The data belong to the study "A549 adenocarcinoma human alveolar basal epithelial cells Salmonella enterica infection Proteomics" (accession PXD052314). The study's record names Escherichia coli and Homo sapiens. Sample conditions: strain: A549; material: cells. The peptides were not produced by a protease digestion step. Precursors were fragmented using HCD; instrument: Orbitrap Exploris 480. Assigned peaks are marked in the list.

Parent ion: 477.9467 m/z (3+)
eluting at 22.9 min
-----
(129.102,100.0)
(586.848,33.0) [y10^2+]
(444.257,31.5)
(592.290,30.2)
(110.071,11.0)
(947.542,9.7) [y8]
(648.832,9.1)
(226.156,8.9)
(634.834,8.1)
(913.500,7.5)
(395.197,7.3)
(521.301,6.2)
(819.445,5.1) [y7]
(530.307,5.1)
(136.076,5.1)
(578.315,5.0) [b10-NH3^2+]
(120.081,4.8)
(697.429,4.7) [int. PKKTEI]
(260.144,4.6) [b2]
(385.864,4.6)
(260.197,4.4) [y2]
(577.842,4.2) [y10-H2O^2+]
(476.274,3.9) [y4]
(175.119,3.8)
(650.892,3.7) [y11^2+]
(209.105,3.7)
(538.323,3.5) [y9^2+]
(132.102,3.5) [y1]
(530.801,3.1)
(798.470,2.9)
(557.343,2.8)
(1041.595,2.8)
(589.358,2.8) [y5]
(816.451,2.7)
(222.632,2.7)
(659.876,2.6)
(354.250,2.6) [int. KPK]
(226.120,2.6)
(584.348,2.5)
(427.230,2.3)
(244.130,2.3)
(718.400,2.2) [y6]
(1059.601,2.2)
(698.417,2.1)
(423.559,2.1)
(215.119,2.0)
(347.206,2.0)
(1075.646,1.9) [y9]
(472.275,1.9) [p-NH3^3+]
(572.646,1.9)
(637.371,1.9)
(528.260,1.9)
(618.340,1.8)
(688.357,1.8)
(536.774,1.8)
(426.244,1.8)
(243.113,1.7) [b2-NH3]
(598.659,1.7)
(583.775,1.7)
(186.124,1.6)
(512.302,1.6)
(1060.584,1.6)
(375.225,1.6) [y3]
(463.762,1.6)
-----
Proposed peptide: MKPKKTEITDKL
Confidence: confident
Mods: none; Chemical formula: C63H114N16O19S; Calculated mass: 1430.8167 Da; Share of listed intensity explained: 24%; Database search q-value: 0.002; Organism: Homo sapiens; Precursor neutral mass: 1430.818 Da; Order taken from the database: none